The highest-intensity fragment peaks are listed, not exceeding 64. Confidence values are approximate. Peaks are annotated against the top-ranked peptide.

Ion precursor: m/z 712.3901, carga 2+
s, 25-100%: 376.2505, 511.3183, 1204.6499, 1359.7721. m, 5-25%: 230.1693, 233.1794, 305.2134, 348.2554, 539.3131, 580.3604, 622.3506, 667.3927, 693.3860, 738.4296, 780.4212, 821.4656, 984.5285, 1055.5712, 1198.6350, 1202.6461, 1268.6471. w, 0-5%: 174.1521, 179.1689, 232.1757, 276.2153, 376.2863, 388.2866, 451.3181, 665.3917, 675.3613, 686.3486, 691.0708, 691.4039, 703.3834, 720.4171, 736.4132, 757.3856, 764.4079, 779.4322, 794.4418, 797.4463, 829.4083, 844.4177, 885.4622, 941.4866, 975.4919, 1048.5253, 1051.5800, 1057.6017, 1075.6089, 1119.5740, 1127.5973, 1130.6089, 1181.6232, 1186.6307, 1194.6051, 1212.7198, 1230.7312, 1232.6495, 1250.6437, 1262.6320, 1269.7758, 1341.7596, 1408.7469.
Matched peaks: y_2 +K(+304.21)E = 580.36 | y_3 +S = 667.39 | y_4 +A = 738.43 | y_5 +M(+15.99) = 885.46 | y_6 +Y = 1048.53 | b_1 +(+304.21)-A = 376.25 | b_2 +Y = 539.31 | b_3 +M(+15.99) = 686.35 | b_4 +A = 757.39 | b_5 +S = 844.42 | y_4-18 = 720.42 | y_5-64 = 821.47 | y_6-64 = 984.53 | b_3-64 = 622.35 | b_4-64 = 693.39 | b_5-64 = 780.42 | b_6-64 = 1212.72 | a_1 = 348.26 | a_2 = 511.32 | parent-18(2+) = 703.38 | cleaved tag = 305.21
Top candidate: (+304.21)-AYM(+15.99)ASK(+304.21)E
Confidence: near certain
Explained intensity: 38%; Bond coverage: 5 of 6; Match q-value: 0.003; Termini: one end was not made by the enzyme

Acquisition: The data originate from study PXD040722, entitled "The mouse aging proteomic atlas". Source species: Mus musculus. Conditions of this sample: strain: C57BL/6J; genotype: wild type; mixed in run: ages 6, 15, 24 and 30 months. Peptides were produced with trypsin as the protease. Tandem mass spectra were obtained on Orbitrap Fusion Lumos.